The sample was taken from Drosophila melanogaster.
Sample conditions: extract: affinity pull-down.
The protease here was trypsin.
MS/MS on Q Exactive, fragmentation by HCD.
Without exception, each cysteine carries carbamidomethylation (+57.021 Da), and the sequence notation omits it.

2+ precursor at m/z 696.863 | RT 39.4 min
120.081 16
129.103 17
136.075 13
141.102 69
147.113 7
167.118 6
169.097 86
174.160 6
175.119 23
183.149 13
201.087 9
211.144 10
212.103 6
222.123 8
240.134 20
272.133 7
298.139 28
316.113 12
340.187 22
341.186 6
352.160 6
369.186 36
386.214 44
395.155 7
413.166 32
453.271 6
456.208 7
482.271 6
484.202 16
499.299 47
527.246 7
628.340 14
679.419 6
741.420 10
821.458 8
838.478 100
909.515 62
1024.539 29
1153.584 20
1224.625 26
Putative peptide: APAEDAPIEIPNR
Estimated probability: 99%
Next best: nothing close
Formula: C60H97N17O21; Backbone bonds with an ion: 10 of 12; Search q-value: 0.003; Source protein: Small ribosomal subunit protein mS39 (Ptcd3, A1Z9A8); Position in protein: 30-42; Neutral mass: 1391.711 Da; Order taken from the database: A1-P2, P11-N12
Ion assignments: 175.119 is y1; 386.214 is y3; 499.299 is y4; 628.340 is y5; 741.420 is y6; 838.478 is y7; 909.515 is y8; 1024.539 is y9; 1153.584 is y10; 1224.625 is y11; 169.097 is b2; 240.134 is b3; 484.202 is b5; 272.133 is y2-17; 369.186 is y3-17; 482.271 is y4-17; 821.458 is y7-17; 222.123 is b3-18; 141.102 is a2; 456.208 is a5; 183.149 is internal-PI-28; 201.087 is internal-AE; 211.144 is internal-PI; 212.103 is internal-PN; 298.139 is internal-PAE; 316.113 is internal-AED; 340.187 is internal-PIE; 413.166 is internal-PAED; 453.271 is internal-PIEI